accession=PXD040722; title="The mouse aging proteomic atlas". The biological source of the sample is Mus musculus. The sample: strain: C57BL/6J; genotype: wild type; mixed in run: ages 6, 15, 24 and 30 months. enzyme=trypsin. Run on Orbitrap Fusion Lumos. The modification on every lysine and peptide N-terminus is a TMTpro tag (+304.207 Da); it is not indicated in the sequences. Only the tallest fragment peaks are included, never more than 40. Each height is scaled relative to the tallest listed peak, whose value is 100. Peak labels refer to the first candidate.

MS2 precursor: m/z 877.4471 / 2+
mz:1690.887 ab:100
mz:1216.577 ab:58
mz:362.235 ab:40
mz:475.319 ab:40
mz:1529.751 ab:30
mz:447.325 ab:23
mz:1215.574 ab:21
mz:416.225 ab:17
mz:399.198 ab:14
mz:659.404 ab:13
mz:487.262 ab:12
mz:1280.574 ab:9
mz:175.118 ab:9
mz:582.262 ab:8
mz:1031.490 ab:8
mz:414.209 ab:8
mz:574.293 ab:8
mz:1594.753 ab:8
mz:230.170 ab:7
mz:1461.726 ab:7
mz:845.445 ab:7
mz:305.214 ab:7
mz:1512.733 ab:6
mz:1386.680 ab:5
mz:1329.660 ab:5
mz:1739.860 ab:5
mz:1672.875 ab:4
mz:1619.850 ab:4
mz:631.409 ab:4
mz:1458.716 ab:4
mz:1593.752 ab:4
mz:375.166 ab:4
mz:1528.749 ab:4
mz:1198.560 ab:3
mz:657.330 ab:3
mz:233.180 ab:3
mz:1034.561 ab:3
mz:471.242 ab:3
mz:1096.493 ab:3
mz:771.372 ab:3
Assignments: y1 +R 175.118, y4 +PGS 416.225, y5 +A 487.262, y6 +S 574.293, b1 +G 362.235, b2 +L 475.319, b4 +PS 659.404, y4-NH3 399.198, y7-CH4SO 657.330, y8-CH4SO 771.372, y10-CH4SO 1031.490, y12-CH4SO 1215.574, a2 447.325, a4 631.409, precursor-CH4SO^2+ 845.445, PYN internal 375.166, cleaved tag 305.214
Top candidate: GLPSPYNM(+15.99)SAPGSR, 0.99
Calculated mass: 1752.8790 Da; Mass error: +0.4 ppm; Matched intensity: 44%; Bond coverage: 7 of 13; Precursor neutral mass: 1752.880 Da